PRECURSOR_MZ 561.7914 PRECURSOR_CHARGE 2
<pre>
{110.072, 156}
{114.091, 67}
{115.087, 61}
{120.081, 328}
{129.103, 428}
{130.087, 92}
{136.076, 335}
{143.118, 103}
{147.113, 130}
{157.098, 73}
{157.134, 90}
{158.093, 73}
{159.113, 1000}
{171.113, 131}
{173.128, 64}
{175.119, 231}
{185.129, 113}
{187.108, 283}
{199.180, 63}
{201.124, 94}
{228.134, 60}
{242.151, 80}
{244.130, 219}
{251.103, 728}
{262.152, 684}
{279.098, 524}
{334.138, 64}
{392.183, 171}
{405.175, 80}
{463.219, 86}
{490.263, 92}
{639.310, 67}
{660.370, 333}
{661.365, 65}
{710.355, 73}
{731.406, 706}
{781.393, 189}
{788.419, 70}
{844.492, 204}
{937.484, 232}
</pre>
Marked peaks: y1 (175.119); y2 (262.152); y4 (490.263); y6 (660.370); y7 (731.406); y8 (844.492); b2 (279.098); b3 (392.183); b4 (463.219); y1-NH3 (158.093); a2 (251.103); int. AV-CO (143.118); int. IA-CO (157.134); int. AV (171.113); int. IA (185.129); int. AVA (242.151); Imm-Y (136.076)
Candidate peptides:
1. DYIAVAIDSR	99%
Mods: none | Elemental formula: C49H79N13O17 | Mass error: -3.1 ppm | Matched intensity: 54% | Cleavages seen: 6 of 9 | Measured neutral mass: 1121.568 Da | Order not shown by the fragments: D1-Y2, V5-A6, I7-D8

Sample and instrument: Peptides were produced with trypsin as the protease. Fragmentation | HCD.